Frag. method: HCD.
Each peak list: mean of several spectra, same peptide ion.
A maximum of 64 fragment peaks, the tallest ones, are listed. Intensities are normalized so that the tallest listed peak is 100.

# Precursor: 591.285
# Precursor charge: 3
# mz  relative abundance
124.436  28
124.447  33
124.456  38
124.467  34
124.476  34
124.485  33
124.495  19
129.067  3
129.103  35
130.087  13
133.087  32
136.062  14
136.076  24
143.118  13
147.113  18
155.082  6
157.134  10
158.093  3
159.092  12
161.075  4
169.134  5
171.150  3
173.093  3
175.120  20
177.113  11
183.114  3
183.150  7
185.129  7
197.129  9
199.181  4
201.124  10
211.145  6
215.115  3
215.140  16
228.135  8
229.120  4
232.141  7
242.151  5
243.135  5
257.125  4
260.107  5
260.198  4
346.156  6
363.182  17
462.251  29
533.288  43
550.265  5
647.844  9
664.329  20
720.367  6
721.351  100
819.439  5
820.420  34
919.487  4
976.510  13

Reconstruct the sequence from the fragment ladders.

Neutral mass 1770.833 Da (precursor m/z 591.285, 3+).

Starting from water plus a proton (19.018), the y series reads from the C-terminus:
y1 175.120: +156.102 = R
y2 232.141: +57.021 = G
y3 363.182: +131.041 = M
y4 462.251: +99.069 = V
y5 533.288: +71.037 = A
y6 664.329: +131.041 = M
y7 721.351: +57.022 = G
y8 820.420: +99.069 = V
y9 919.487: +99.067 = V
y10 976.510: +57.023 = G
MH+ - last y ion: 795.33 = a stretch that the mass alone does not identify

Result: (795.33 Da)GVVGMAVMGR, incomplete where a mass is shown.

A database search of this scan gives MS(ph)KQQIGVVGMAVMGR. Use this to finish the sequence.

Gap 795.33 -> MS(ph)KQQI (795.335)
The peptide's calculated mass is 1770.834 Da.

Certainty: confident, 99%
Assigned peaks:
  158.093 y(1)-NH3
  175.120 y(1)
  215.115 y(2)-NH3
  232.141 y(2)
  260.107 int GMA
  346.156 y(3)-NH3
  363.182 y(3)
  462.251 y(4)
  533.288 y(5)
  664.329 y(6)
  721.351 y(7)
  820.420 y(8)
  919.487 y(9)
  976.510 y(10)